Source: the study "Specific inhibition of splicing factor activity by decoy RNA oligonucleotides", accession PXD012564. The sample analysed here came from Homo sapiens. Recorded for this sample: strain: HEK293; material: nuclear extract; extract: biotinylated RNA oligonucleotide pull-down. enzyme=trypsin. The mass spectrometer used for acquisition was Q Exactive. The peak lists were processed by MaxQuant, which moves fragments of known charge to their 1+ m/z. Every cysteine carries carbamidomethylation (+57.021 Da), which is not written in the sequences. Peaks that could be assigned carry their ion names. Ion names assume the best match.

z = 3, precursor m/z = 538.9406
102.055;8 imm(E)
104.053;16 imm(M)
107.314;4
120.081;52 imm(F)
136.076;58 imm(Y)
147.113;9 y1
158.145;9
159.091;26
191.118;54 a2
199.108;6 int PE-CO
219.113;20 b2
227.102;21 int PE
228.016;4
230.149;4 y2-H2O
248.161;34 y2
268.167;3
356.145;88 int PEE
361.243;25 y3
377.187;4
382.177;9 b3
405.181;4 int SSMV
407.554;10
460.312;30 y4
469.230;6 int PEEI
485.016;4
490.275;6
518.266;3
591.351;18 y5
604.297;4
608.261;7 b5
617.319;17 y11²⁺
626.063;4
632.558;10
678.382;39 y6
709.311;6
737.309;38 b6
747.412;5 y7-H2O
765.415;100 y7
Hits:
- AFYPEEISSMVLTK - 99%
Mods: none | Calculated mass: 1613.8011 Da | Bonds covered: 11 of 13 | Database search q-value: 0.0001 | Order taken from the database: A1-F2, P4-E5